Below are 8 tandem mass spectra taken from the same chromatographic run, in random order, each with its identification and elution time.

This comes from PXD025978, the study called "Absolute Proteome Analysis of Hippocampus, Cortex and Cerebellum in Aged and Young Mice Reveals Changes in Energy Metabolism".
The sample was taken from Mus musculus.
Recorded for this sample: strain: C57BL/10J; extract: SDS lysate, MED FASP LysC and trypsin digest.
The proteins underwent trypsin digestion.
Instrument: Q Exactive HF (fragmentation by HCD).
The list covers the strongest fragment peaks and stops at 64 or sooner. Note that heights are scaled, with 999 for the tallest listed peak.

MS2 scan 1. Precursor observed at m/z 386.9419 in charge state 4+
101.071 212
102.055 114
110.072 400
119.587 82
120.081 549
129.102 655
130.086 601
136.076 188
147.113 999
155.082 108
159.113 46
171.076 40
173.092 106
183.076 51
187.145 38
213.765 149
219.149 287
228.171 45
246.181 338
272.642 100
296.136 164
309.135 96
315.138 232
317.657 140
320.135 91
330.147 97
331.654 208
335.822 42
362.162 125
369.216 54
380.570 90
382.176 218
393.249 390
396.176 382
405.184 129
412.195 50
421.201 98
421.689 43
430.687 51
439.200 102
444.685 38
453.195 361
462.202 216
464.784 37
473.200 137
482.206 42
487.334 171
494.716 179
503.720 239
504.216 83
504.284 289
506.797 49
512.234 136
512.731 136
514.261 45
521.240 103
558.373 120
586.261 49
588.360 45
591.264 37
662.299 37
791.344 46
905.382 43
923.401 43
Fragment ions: 147.113 [y1] | 246.181 [y2] | 393.249 [y3] | 405.184 [b7²⁺] | 923.401 [b8] | 462.202 [b8²⁺] | 512.731 [b9²⁺] | 129.102 [y1-H2O] | 130.086 [y1-NH3] | 228.171 [y2-H2O] | 504.284 [y4-NH3] | 183.076 [b2-H2O] | 320.135 [b3-H2O] | 591.264 [b5-H2O] | 296.136 [b5-H2O²⁺] | 662.299 [b6-H2O] | 331.654 [b6-H2O²⁺] | 791.344 [b7-H2O] | 396.176 [b7-H2O²⁺] | 905.382 [b8-H2O] | 453.195 [b8-H2O²⁺] | 503.720 [b9-H2O²⁺] | 504.216 [b9-NH3²⁺] | 102.055 [a1] | 173.092 [a2] | 473.200 [internal ENTQ] | 101.071 [imm. Q] | 110.072 [imm. H] | 120.081 [imm. F]
Best match: EAHDRAENTQFVK
How sure: high
Alternative assignments: -
RT (min): 21.4

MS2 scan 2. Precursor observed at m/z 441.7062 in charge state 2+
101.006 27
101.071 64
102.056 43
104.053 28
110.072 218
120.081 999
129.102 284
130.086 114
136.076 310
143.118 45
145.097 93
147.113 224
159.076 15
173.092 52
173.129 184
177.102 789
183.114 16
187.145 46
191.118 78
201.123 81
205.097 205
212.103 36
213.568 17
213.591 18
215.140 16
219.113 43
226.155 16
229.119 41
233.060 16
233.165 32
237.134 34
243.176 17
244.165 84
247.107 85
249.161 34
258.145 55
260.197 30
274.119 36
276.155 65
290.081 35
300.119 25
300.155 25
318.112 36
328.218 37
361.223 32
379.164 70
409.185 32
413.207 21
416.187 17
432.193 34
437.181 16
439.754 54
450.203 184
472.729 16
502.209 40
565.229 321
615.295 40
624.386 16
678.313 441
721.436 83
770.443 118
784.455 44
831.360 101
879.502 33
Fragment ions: 147.113 [y1] | 276.155 [y2] | 379.164 [y3] | 450.203 [y4] | 565.229 [y5] | 678.313 [y6] | 205.097 [b2] | 129.102 [y1-H2O] | 130.086 [y1-NH3] | 258.145 [y2-H2O] | 432.193 [y4-H2O] | 177.102 [a2] | 201.123 [internal LD-CO] | 229.119 [internal LD] | 233.060 [internal CE] | 290.081 [internal DAC] | 300.155 [internal LDA] | 102.056 [imm. E] | 120.081 [imm. F]
Best match: GFLDACEK
How sure: high
Alternative assignments: -
RT (min): 56.5

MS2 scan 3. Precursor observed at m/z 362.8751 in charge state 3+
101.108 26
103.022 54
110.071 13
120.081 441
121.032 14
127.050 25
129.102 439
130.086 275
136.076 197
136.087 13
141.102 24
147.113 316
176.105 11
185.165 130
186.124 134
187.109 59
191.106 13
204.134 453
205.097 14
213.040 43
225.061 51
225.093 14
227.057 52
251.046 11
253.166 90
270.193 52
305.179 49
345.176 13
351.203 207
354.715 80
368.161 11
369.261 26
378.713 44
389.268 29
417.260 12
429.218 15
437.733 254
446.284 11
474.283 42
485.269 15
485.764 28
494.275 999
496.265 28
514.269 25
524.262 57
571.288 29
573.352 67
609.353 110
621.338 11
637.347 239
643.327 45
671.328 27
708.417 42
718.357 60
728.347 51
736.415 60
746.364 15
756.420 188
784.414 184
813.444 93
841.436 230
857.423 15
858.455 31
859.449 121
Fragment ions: 147.113 [y1] | 204.134 [y2] | 351.203 [y3] | 176.105 [y3²⁺] | 514.269 [y4] | 571.288 [y5] | 718.357 [y6] | 437.733 [y7²⁺] | 494.275 [y8²⁺] | 369.261 [b3] | 573.352 [b5] | 736.415 [b6] | 129.102 [y1-H2O] | 130.086 [y1-NH3] | 186.124 [y2-H2O] | 187.109 [y2-NH3] | 857.423 [y7-NH3] | 429.218 [y7-NH3²⁺] | 485.764 [y8-NH3²⁺] | 185.165 [a2] | 708.417 [a6] | 205.097 [internal FG] | 270.193 [internal LR] | 368.161 [internal FGY] | 417.260 [internal LRF] | 474.283 [internal LRFG] | 524.262 [internal RFGY] | 101.108 [imm. K] | 120.081 [imm. F] | 136.076 [imm. Y]
Best match: VLRFGYFGK
How sure: high
Alternative assignments: -
RT (min): 65.4

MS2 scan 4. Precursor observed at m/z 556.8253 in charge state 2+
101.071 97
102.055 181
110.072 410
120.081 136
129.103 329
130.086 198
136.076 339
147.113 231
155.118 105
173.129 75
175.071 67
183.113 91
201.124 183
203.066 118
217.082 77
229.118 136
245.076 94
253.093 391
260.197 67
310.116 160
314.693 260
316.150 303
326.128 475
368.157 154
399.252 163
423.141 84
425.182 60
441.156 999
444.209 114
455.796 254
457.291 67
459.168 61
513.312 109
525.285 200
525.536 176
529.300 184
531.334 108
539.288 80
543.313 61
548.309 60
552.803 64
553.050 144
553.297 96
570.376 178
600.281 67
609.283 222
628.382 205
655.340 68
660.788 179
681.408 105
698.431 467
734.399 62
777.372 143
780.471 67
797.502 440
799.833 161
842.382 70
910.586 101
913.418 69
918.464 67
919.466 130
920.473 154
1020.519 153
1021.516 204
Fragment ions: 147.113 [y1] | 457.291 [y4] | 570.376 [y5] | 698.431 [y6] | 797.502 [y7] | 399.252 [y7²⁺] | 910.586 [y8] | 455.796 [y8²⁺] | 513.312 [y9²⁺] | 203.066 [b2] | 316.150 [b3] | 129.103 [y1-H2O] | 130.086 [y1-NH3] | 681.408 [y6-NH3] | 780.471 [y7-NH3] | 175.071 [a2] | 548.309 [precursor-NH3²⁺] | 101.071 [imm. Q]
Best match: SDIVQLRGPK
How sure: high
Alternative assignments: -
RT (min): 41.9

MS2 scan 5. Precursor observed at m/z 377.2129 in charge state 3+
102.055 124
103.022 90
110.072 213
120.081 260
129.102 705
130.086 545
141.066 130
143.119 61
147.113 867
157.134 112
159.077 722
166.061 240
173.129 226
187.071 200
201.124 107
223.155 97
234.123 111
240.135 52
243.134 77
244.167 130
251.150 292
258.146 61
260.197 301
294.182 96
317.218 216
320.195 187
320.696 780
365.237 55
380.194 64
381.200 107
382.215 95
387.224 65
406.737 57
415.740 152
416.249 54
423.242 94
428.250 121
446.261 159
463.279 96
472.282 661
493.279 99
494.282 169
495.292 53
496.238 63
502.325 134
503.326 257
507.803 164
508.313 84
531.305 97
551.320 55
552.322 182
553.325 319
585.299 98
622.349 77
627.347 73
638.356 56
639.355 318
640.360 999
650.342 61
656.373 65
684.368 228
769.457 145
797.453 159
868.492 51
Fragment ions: 147.113 [y1] | 260.197 [y2] | 317.218 [y3] | 446.261 [y4] | 415.740 [y7²⁺] | 472.282 [y8²⁺] | 507.803 [y9²⁺] | 187.071 [b2] | 585.299 [b5] | 684.368 [b6] | 129.102 [y1-H2O] | 130.086 [y1-NH3] | 428.250 [y4-H2O] | 406.737 [y7-H2O²⁺] | 463.279 [y8-H2O²⁺] | 159.077 [a2] | 656.373 [a6] | 102.055 [imm. E]
Best match: DALREVEGLK
How sure: high
Alternative assignments: -
RT (min): 54.4

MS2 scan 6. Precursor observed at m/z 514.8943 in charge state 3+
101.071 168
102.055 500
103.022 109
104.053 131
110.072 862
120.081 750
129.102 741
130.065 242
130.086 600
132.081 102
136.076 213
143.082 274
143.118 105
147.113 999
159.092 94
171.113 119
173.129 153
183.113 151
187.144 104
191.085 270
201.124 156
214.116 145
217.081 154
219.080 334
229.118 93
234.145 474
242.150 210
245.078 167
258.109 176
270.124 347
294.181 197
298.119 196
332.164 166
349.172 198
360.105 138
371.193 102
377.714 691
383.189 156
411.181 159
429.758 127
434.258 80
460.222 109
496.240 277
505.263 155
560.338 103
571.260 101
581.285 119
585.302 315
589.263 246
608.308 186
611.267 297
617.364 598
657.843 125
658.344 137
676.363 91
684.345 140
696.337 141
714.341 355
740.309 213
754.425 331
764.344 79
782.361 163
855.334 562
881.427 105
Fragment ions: 147.113 [y1] | 234.145 [y2] | 349.172 [y3] | 496.240 [y4] | 611.267 [y5] | 740.309 [y6] | 855.334 [y7] | 219.080 [b2] | 332.164 [b3] | 460.222 [b4] | 589.263 [b5] | 129.102 [y1-H2O] | 130.086 [y1-NH3] | 571.260 [b5-H2O] | 191.085 [a2] | 360.105 [internal DED] | 371.193 [internal IQE] | 101.071 [imm. Q] | 102.055 [imm. E] | 104.053 [imm. M] | 120.081 [imm. F]
Best match: SMIQEVDEDFDSK
How sure: high
Alternative assignments: -
RT (min): 72.4

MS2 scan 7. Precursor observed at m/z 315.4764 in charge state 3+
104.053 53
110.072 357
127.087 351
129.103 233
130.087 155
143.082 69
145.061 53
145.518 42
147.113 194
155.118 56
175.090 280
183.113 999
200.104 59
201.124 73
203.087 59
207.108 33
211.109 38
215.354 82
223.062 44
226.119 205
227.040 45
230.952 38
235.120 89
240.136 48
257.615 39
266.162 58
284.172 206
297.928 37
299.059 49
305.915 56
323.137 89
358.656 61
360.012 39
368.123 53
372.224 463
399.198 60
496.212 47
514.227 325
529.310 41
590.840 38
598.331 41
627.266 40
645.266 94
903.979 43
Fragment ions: 147.113 [y1] | 284.172 [y2] | 399.198 [y3] | 200.104 [y3²⁺] | 514.227 [y4] | 257.615 [y4²⁺] | 645.266 [y5] | 323.137 [y5²⁺] | 358.656 [y6²⁺] | 129.103 [y1-H2O] | 130.087 [y1-NH3] | 266.162 [y2-H2O] | 496.212 [y4-H2O] | 211.109 [b2-H2O] | 201.124 [a2] | 368.123 [internal DDH] | 104.053 [imm. M] | 110.072 [imm. H]
Best match: EVAMDDHK
How sure: high
Alternative assignments: -
RT (min): 12.9

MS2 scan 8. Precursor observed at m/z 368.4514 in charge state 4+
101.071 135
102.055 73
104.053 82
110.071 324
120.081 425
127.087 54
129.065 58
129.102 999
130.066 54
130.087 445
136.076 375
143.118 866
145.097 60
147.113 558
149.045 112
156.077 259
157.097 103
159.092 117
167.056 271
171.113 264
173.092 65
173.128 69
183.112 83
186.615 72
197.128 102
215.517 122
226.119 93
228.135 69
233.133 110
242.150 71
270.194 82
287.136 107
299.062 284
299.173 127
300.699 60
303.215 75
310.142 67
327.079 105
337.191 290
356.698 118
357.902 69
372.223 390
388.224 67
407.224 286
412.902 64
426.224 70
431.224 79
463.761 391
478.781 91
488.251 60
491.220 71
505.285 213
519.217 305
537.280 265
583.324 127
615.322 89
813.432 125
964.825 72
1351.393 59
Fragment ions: 147.113 [y1] | 303.215 [y2] | 356.698 [y6²⁺] | 813.432 [y7] | 407.224 [y7²⁺] | 463.761 [y8²⁺] | 537.280 [y9²⁺] | 615.322 [y11²⁺] | 171.113 [b2] | 242.150 [b3] | 299.173 [b4] | 129.102 [y1-H2O] | 130.087 [y1-NH3] | 505.285 [y9-CH4SO²⁺] | 583.324 [y11-CH4SO²⁺] | 143.118 [a2] | 228.135 [internal VAG] | 104.053 [imm. M] | 110.071 [imm. H]
Best match: AVAGVM[+15.9949]ITASHNRK
How sure: high
Alternative assignments: -
RT (min): 25.4